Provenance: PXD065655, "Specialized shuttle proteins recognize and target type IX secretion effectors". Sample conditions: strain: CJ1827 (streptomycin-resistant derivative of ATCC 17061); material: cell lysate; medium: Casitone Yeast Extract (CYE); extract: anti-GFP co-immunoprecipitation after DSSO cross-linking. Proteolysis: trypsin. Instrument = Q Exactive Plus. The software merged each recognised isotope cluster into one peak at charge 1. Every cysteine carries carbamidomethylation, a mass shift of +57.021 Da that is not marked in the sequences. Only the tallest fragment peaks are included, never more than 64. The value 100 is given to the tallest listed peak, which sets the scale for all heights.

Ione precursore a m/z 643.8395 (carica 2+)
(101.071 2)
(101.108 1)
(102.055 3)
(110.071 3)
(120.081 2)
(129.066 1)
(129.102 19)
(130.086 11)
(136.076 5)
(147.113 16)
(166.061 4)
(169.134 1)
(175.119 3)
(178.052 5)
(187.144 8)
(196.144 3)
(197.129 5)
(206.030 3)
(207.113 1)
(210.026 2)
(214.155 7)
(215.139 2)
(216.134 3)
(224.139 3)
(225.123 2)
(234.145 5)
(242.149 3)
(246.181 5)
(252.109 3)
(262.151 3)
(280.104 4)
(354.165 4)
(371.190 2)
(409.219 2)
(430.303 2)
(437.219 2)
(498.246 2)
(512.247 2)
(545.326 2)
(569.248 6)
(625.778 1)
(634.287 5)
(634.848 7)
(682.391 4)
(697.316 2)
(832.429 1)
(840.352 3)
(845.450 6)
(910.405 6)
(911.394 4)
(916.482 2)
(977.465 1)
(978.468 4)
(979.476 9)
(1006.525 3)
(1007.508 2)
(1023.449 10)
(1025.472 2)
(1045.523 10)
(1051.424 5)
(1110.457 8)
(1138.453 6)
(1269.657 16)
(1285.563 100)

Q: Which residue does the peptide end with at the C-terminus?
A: K = lysine.

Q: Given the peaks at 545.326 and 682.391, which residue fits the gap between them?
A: Subtraction gives 137.065, which matches the residue mass of histidine (H) (137.059).

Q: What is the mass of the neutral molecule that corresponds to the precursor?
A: 1285.664 Da, the result of (m/z minus 1.00728) times 2.

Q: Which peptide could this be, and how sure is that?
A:
1) QLEAYHDAIVK (firm, 99%)

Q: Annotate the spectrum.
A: 129.10 -> y_1-H2O | 147.11 -> y_1 | 130.09 -> y_1-NH3 | 1045.52 -> y_9 | 214.16 -> a_2 | 634.85 -> prec-H2O++ | 910.41 -> b_8-H2O | 845.45 -> y_7 | 246.18 -> y_2 | 136.08 -> Y immonium | 911.39 -> b_8-NH3 | 682.39 -> y_6 | 354.17 -> b_3-NH3 | 242.15 -> b_2 | 102.06 -> E immonium | 110.07 -> H immonium | 840.35 -> b_7-NH3 | 224.14 -> b_2-H2O | 545.33 -> y_5 | 916.48 -> y_8 | 101.07 -> a_1 | 512.25 -> b_9-H2O++ | 430.30 -> y_4 | 225.12 -> b_2-NH3 | 371.19 -> b_3 | 101.11 -> K immonium

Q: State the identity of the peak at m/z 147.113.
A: The m/z 147.113 peak is y_1, meaning the last residue (K), charge 1+.

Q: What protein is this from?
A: Glutathione hydrolase proenzyme (BKM63_21675, A0A1J7C2X1), residues 172 to 182; number of other genes with the same peptide: 1.

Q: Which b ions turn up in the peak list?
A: b2 and b3.